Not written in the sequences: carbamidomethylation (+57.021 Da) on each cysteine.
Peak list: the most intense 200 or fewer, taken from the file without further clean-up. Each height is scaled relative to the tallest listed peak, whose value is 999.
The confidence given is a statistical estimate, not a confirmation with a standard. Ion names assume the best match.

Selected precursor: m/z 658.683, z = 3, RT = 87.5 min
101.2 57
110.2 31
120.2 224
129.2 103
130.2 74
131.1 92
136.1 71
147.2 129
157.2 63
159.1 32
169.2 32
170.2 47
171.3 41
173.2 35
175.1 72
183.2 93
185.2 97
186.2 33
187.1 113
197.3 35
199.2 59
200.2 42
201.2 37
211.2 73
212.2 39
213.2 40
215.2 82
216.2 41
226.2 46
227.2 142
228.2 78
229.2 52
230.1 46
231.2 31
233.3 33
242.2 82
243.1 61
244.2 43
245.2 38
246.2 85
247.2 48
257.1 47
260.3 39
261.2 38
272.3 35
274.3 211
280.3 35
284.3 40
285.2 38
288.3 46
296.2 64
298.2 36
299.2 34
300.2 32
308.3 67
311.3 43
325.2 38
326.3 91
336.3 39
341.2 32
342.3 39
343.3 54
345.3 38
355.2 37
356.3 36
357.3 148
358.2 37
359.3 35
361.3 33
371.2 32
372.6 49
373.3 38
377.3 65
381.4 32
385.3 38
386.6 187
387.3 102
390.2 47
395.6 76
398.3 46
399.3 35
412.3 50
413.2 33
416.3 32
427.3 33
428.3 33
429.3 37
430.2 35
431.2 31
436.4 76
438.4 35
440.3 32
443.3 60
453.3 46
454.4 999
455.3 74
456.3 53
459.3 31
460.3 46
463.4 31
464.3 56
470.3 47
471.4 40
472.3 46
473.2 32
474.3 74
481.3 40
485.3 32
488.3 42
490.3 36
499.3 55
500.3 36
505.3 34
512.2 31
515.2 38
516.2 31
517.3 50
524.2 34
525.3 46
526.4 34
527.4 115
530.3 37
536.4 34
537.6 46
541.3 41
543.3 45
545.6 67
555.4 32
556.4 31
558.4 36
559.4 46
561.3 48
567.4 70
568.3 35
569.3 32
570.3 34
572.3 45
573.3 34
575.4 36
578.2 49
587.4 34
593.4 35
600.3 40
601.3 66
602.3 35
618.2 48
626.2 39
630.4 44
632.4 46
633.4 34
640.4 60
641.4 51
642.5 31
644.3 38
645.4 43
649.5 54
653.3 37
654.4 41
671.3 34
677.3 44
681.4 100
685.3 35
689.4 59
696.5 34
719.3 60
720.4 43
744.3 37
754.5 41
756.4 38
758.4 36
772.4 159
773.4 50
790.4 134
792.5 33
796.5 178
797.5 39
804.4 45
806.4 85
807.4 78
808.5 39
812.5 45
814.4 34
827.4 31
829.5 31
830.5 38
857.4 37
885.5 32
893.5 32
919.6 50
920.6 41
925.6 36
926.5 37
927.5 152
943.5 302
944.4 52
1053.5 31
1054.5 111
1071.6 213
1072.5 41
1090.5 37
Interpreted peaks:
- 120.2: F immonium
- 129.2: y1-H2O
- 147.2: y1
- 242.2: y2-H2O
- 246.2: a2
- 260.3: y2
- 274.3: b2
- 357.3: y3
- 358.2: y3 isotope
- 387.3: b3
- 454.4: y4
- 455.3: y4 isotope
- 474.3: b4
- 527.4: y9-H2O^2+
- 561.3: b5
- 681.4: y6
- 689.4: b6
- 772.4: b7-H2O
- 790.4: b7
- 796.5: y7
- 797.5: y7 isotope
- 943.5: y8
- 944.4: y8 isotope
- 1071.6: y9
- 1072.5: y9 isotope
Likeliest peptide: LCLSSQTLQFDNLPPLK (very strong, 99%)
Formula: C88H144N22O27S; Monoisotopic mass: 1973.0292 Da; Intensity explained: 31%; Measured neutral mass: 1973.027 Da

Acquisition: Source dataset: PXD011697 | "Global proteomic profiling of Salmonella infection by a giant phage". The sample analysed here came from Salmonella phage SPN3US. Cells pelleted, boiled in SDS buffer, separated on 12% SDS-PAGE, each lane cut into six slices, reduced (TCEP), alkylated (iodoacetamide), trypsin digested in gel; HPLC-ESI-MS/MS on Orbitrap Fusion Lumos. The sample: material: cells; medium: M9CA medium with glucose. Proteolysis: trypsin. The measurements were made on Orbitrap Fusion Lumos. Fragment masses are of low resolution, good to about 0.5 m/z.